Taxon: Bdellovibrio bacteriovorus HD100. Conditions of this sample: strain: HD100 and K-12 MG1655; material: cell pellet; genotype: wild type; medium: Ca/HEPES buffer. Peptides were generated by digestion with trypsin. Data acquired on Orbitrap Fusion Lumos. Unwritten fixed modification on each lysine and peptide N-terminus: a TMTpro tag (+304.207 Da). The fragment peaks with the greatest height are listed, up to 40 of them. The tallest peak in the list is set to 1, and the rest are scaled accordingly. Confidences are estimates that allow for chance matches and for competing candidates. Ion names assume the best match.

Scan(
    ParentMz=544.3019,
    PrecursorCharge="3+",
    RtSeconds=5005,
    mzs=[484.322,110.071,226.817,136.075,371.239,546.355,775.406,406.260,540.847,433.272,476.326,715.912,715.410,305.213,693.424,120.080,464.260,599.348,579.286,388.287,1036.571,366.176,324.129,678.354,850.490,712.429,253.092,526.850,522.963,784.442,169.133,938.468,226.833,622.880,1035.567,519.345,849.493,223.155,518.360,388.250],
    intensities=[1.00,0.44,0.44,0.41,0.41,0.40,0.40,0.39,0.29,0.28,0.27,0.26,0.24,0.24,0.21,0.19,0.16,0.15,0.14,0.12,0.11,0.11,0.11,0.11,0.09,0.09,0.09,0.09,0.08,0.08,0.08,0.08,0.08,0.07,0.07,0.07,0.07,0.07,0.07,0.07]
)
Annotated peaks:
- 136.075: imm(Y)
- 546.355: b2+
- 775.406: y7+
- 433.272: b1+
- 305.213: cleaved tag
- 693.424: b3+
- 120.080: imm(F)
- 464.260: y4+
- 579.286: y5+
- 678.354: y6+
- 938.468: y8+
- 518.360: a2+
Proposed sequence: QLFYPVDFAAR
P(correct): 0.99
Not ruled out: none
Chemical formula: C72[13C]7H116N16[15N]2O19
Bond coverage: 7 of 10
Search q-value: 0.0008
From protein: Oxidoreductase (Bd2890, Q6MJ93)
Organism: Bdellovibrio bacteriovorus
Observed mass: 1629.884 Da
Order taken from the database: F8-R11
Probably mixed in: TIKEYADHIWHIDPVRL (5+, m/z 543.71): y4+ 484.322, b2+ 519.345, y5+ 599.348, y6+ 712.429, y7+ 849.493, y8+ 1035.567